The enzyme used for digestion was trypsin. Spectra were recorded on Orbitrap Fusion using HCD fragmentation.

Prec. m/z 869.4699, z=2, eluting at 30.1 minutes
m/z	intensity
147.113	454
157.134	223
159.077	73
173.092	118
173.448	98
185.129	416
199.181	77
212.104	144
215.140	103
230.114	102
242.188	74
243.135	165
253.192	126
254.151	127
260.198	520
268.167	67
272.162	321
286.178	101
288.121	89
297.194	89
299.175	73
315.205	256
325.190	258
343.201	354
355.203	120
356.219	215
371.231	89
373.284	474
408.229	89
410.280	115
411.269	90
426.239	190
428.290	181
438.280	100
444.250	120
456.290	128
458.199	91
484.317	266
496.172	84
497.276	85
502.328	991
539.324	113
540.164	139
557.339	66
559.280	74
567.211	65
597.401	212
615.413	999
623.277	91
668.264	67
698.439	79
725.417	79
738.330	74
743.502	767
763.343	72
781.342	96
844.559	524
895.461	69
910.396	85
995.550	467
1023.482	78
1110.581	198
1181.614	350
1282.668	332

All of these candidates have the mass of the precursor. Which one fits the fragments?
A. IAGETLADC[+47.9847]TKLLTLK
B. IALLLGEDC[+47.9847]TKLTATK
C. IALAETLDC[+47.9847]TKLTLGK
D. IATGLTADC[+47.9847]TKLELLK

D
b and y ions matched to peaks: 3 for A, 2 for B, 2 for C and 16 for D.

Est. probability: 0.85
Identified fragments: 147.113 (y1), 157.134 (a2), 159.077 (internal TG), 173.092 (internal AT), 185.129 (b2), 212.104 (internal ATG-18), 215.140 (internal LT), 230.114 (internal ATG), 242.188 (y2-18), 243.135 (internal LE), 254.151 (internal TGL-18), 260.198 (y2), 268.167 (b3-18), 272.162 (internal TGL), 286.178 (b3), 288.121 (internal TAD), 315.205 (a4), 325.190 (b4-18), 343.201 (b4), 356.219 (internal LEL), 371.231 (internal KLE), 373.284 (y3), 428.290 (a5), 438.280 (b5-18), 456.290 (b5), 484.317 (y4-18), 496.172 (internal DC[+47.9847]TK), 502.328 (y4), 539.324 (b6-18), 557.339 (b6), 597.401 (y5-18), 615.413 (y5), 743.502 (y6), 844.559 (y7), 995.550 (y8), 1110.581 (y9), 1181.614 (y10), 1282.668 (y11)